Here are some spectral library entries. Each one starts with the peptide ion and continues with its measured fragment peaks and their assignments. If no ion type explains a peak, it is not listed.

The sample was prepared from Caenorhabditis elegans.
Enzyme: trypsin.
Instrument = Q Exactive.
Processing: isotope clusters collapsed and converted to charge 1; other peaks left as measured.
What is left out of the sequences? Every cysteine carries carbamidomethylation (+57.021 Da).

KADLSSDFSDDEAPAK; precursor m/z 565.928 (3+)
147.113 (26%) (y_1),
218.150 (10%) (y_2),
315.202 (81%) (y_3),
386.239 (31%) (y_4),
428.249 (12%) (b_4),
497.269 (8%) (b_5-H2O),
515.282 (25%) (b_5),
602.308 (9%) (b_6),
630.307 (37%) (y_6),
699.329 (7%) (b_7-H2O),
717.340 (100%) (b_7),
745.335 (33%) (y_7),
832.367 (55%) (y_8),
864.408 (22%) (b_8)
Confidence in the match: confident, 99%